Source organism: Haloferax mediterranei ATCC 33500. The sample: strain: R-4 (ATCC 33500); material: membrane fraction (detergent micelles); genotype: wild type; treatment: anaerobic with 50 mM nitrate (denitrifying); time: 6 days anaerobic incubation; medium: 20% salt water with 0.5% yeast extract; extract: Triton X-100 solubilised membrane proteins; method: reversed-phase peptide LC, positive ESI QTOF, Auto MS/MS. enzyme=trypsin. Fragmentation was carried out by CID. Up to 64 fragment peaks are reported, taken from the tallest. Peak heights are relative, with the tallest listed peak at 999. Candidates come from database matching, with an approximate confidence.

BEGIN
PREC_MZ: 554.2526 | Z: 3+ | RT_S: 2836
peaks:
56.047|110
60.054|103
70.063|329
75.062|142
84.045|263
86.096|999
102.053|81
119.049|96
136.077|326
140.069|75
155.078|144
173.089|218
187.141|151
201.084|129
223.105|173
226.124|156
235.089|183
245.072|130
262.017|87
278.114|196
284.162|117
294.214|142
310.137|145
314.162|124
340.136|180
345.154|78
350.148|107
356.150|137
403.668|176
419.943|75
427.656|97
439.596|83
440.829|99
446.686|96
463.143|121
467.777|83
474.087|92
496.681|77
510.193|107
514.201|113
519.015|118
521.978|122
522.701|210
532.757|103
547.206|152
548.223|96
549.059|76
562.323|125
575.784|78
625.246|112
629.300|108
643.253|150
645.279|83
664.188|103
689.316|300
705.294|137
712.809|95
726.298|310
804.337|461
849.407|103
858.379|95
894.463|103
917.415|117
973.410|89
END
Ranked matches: {"AEDPTETLDYSYEK": 0.90}
Modified residues: none | Monoisotopic mass: 1659.7152 Da | Error: +12.5 ppm | Backbone bonds with an ion: 6 of 13 | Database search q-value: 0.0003 | Measured neutral mass: 1659.736 Da
Peak labels:
- 70.06: immonium P
- 84.05: immonium E-18
- 86.10: immonium L/I
- 102.05: immonium E
- 136.08: immonium Y
- 173.09: a2
- 201.08: b2
- 345.15: y5^2+
- 514.20: b5
- 625.25: b6-18
- 643.25: b6
- 689.32: y5
- 726.30: b7-18
- 804.34: y6
- 917.42: y7